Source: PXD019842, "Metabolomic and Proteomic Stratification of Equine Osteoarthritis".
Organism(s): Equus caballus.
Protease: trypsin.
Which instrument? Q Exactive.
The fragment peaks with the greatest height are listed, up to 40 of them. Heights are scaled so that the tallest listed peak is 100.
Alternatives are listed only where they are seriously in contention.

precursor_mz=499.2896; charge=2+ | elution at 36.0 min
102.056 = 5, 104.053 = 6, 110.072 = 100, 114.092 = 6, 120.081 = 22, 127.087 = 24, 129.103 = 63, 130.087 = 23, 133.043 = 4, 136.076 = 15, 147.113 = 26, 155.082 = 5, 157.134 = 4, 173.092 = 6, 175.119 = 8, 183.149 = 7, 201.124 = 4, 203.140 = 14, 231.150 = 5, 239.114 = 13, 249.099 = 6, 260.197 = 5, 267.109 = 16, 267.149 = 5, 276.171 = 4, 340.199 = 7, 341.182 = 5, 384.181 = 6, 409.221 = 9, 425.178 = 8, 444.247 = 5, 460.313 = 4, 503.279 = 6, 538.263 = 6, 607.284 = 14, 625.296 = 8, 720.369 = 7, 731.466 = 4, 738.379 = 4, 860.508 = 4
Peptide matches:
- HESAISLIK: 0.99
PTMs: none | Elemental formula: C44H76N12O14 | Theoretical neutral mass: 996.5604 Da | Intensity explained: 65% | Cleavages seen: 7 of 8
Fragment ions: immonium E at 102.056, immonium H at 110.072, y(1)-H2O at 129.103, y(1)-NH3 at 130.087, y(1) at 147.113, int(IS) at 201.124, a(2) at 239.114, b(2)-H2O at 249.099, y(2) at 260.197, b(2) at 267.109, b(4) at 425.178, y(4) at 460.313, b(5) at 538.263, b(6)-H2O at 607.284, b(6) at 625.296, b(7)-H2O at 720.369, y(7) at 731.466, b(7) at 738.379, y(8) at 860.508